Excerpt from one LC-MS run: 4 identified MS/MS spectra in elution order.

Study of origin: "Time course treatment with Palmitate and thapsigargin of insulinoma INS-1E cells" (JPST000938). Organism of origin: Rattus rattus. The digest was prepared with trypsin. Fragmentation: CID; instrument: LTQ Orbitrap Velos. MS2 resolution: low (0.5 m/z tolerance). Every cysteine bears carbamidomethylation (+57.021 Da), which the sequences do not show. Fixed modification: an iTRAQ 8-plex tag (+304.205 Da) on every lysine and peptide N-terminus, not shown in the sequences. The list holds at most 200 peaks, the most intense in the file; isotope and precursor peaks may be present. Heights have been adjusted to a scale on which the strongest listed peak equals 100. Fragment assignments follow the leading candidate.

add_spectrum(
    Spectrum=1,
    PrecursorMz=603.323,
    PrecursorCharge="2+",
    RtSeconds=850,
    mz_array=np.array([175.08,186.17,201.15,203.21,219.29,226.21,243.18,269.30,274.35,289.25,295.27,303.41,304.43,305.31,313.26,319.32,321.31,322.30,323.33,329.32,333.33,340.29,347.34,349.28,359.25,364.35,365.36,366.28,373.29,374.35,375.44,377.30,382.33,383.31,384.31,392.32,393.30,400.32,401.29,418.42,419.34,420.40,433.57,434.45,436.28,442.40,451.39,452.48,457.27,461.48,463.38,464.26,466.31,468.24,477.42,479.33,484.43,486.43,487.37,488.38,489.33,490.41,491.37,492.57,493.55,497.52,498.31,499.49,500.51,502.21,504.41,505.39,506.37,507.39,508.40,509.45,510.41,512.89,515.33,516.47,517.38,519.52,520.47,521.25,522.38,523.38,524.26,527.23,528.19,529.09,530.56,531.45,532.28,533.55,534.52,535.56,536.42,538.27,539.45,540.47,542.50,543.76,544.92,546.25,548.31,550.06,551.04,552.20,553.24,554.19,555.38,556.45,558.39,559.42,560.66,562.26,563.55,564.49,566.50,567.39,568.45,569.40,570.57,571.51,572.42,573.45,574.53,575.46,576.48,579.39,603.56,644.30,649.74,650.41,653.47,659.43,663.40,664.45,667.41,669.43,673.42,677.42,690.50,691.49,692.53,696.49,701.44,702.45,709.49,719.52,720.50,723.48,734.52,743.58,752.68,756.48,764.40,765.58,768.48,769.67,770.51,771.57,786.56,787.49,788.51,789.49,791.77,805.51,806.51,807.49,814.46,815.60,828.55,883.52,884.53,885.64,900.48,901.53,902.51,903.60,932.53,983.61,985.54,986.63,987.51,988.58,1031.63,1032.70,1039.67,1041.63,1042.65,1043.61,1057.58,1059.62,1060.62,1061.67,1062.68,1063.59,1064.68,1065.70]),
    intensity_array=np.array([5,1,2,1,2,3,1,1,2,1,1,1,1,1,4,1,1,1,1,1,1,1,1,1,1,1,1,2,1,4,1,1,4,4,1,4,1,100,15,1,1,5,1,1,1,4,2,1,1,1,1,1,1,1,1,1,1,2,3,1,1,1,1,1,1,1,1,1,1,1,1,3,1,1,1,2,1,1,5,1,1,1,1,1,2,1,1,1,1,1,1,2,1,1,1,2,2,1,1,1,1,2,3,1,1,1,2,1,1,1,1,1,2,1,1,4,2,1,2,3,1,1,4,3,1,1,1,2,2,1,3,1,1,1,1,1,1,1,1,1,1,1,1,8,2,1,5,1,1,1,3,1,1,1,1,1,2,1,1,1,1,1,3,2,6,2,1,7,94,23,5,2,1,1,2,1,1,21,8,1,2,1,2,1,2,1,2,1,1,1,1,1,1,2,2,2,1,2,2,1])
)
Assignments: 175.08 y1; 400.32 y3; 515.33 y4; 701.44 y6; 814.46 y7; 392.32 b1; 505.39 b2; 691.49 b4; 806.51 b5; 1031.63 b7; 382.33 y3-H2O; 487.37 b2-H2O; 788.51 b5-H2O; 393.30 b1 isotope; 401.29 y3 isotope; 506.37 b2 isotope; 516.47 y4 isotope; 692.53 b4 isotope; 702.45 y6 isotope; 789.49 b5-H2O isotope; 807.49 b5 isotope; 815.60 y7 isotope; 1032.70 b7 isotope
Candidates:
- SLGEDPQR (99%)
Matched intensity: 52%; Precursor neutral mass: 1204.631 Da

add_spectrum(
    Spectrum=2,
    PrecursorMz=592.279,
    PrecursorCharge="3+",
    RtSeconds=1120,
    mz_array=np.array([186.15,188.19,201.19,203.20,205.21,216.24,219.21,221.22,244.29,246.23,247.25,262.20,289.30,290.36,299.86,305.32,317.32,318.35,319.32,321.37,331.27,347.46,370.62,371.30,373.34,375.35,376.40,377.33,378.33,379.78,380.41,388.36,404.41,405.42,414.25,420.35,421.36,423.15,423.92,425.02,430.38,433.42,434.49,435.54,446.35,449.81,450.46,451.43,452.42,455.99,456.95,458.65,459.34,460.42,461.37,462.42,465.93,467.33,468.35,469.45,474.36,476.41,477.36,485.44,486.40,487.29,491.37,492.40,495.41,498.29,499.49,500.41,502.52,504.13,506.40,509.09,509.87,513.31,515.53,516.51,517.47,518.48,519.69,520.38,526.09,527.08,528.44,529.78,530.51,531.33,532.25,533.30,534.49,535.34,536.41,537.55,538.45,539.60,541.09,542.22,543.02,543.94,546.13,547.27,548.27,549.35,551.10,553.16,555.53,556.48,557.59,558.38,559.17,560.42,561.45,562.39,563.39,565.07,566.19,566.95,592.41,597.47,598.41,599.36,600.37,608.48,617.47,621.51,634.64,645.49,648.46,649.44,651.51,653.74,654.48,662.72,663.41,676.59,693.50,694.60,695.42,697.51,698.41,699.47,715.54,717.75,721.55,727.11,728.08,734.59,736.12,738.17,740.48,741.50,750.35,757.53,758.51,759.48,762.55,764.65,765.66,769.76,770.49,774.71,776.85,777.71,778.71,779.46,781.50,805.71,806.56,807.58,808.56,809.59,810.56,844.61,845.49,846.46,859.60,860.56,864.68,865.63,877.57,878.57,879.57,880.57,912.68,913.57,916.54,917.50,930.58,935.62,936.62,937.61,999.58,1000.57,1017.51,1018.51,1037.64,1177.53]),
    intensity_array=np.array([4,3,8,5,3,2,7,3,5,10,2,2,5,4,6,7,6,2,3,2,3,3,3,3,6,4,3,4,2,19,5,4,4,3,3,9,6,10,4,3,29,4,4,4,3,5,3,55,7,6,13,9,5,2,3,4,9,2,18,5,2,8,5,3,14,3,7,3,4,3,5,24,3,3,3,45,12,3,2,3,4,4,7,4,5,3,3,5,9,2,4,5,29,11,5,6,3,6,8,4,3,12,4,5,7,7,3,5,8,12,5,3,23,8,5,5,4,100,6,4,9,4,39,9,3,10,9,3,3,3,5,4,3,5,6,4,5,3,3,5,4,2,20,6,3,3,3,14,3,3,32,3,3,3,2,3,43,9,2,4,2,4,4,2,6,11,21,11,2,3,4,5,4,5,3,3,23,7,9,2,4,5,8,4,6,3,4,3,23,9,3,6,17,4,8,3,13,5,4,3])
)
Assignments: 451.43 y1; 598.41 y2; 758.51 y3; 379.78 y3^2+; 859.60 y4; 430.38 y4^2+; 930.58 y5; 465.93 y5^2+; 468.35 b1; 698.41 b3; 845.49 b4; 423.15 b4^2+; 916.54 b5; 458.65 b5^2+; 1017.51 b6; 509.09 b6^2+; 1177.53 b7; 456.95 y5-H2O^2+; 530.51 y6-H2O^2+; 500.41 b6-H2O^2+; 452.42 y1 isotope; 469.45 b1 isotope; 599.36 y2 isotope; 699.47 b3 isotope; 759.48 y3 isotope; 846.46 b4 isotope; 860.56 y4 isotope; 917.50 b5 isotope; 1018.51 b6 isotope
Candidates:
- YDDM(ox)ATCM(ox)K (99%)
Matched intensity: 32%; Precursor neutral mass: 1773.815 Da

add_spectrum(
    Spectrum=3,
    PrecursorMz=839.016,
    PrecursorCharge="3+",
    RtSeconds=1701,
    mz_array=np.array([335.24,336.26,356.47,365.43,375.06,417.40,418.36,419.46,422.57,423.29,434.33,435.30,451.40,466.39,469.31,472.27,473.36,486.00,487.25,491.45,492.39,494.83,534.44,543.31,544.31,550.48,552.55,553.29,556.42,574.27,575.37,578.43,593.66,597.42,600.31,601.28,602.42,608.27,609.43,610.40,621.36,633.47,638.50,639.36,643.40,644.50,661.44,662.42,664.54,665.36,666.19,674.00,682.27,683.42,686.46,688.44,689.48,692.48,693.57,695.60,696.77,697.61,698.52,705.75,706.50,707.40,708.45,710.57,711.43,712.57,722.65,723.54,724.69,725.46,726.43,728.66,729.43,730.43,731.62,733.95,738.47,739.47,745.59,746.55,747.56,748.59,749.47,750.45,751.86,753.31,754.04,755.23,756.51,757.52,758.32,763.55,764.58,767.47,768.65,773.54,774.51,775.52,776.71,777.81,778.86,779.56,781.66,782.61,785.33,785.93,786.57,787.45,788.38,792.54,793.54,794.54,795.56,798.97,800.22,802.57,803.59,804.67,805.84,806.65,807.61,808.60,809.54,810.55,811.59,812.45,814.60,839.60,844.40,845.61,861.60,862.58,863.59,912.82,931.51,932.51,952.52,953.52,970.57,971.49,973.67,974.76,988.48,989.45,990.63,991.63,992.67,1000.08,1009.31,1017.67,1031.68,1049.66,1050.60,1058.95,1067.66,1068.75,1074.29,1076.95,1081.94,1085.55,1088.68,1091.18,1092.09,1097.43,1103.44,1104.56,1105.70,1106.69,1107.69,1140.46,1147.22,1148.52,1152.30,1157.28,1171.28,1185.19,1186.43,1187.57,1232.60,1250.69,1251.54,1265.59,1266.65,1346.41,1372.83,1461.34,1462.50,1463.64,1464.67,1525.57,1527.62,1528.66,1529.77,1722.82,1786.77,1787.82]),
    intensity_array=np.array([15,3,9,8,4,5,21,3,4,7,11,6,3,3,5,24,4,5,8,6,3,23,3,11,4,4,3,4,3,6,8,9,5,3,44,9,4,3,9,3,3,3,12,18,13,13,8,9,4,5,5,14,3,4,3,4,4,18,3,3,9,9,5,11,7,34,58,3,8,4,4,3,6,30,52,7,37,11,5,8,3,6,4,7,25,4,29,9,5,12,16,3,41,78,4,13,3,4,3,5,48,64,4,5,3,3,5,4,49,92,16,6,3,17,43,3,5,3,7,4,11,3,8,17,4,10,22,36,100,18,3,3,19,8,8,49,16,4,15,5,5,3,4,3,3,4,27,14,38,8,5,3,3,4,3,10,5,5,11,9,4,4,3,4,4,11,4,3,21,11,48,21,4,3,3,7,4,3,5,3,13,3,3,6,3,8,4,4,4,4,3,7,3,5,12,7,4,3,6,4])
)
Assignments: 335.24 y2; 472.27 y3; 543.31 y4; 600.31 y5; 729.43 y6; 844.40 y7; 931.51 y8; 988.48 y9; 494.83 y9^2+; 1103.44 y10; 705.75 y12^2+; 1525.57 y13; 763.55 y13^2+; 1049.66 y18^2+; 418.36 b1; 578.43 b2; 692.48 b3; 749.47 b4; 862.58 b5; 990.63 b6; 1105.70 b7; 1265.59 b8; 1527.62 b10; 1786.77 b13; 1091.18 b17^2+; 419.46 b1 isotope; 473.36 y3 isotope; 544.31 y4 isotope; 601.28 y5 isotope; 693.57 b3 isotope; 730.43 y6 isotope; 750.45 b4 isotope; 863.59 b5 isotope; 932.51 y8 isotope; 989.45 y9 isotope; 991.63 b6 isotope; 1104.56 y10 isotope; 1106.69 b7 isotope; 1266.65 b8 isotope; 1528.66 b10 isotope; 1787.82 b13 isotope
Candidates:
- LCNGIQDCM(ox)DGSDEGAHCR (99%)
Matched intensity: 30%; Precursor neutral mass: 2514.026 Da

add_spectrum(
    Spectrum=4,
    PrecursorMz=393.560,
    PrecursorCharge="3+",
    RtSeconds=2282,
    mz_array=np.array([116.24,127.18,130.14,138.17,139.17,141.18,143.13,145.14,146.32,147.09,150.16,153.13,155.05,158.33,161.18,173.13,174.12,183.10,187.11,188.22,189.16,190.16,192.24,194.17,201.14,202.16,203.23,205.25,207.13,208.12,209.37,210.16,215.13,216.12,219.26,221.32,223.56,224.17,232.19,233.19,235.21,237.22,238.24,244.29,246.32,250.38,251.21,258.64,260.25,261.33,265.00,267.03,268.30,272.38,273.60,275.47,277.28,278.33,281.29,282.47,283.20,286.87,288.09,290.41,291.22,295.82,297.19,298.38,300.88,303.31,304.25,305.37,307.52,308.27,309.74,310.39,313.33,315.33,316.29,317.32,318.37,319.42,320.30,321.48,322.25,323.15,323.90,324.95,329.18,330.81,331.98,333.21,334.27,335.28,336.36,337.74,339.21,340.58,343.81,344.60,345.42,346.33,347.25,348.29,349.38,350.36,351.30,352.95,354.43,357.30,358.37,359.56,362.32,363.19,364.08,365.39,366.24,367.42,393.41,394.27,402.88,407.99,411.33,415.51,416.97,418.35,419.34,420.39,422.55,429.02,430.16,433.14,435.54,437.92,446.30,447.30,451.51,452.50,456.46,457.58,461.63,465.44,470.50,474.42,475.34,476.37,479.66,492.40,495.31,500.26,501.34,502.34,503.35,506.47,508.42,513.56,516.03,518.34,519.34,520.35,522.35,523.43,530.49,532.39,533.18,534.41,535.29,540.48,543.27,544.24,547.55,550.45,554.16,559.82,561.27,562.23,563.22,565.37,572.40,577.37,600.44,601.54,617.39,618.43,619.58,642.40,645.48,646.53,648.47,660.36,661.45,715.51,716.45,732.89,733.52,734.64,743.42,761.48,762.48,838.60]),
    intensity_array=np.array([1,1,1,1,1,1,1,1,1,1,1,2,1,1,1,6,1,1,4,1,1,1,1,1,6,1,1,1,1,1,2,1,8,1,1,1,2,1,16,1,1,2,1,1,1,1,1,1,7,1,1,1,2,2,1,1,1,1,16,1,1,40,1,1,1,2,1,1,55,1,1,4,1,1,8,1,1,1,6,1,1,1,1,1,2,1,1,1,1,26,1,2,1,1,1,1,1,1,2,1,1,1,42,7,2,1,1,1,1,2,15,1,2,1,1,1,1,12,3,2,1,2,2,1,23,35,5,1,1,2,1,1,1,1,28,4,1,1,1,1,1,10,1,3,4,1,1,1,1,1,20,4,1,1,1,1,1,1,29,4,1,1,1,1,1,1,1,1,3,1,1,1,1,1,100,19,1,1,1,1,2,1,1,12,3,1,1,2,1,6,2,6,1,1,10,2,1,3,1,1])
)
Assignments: 232.19 y2; 347.25 y3; 446.30 y4; 561.27 y5; 281.29 y5^2+; 660.36 y6; 330.81 y6^2+; 761.48 y7; 418.35 b1; 519.34 b2; 618.43 b3; 733.52 b4; 367.42 b4^2+; 416.97 b5^2+; 474.42 b6^2+; 543.27 y5-H2O; 501.34 b2-H2O; 715.51 b4-H2O; 358.37 b4-H2O^2+; 465.44 b6-H2O^2+; 419.34 b1 isotope; 447.30 y4 isotope; 502.34 b2-H2O isotope; 520.35 b2 isotope; 544.24 y5-H2O isotope; 562.23 y5 isotope; 619.58 b3 isotope; 661.45 y6 isotope; 716.45 b4-H2O isotope; 734.64 b4 isotope; 762.48 y7 isotope
Candidates:
- LTVDVDGR (99%)
Matched intensity: 62%; Precursor neutral mass: 1177.658 Da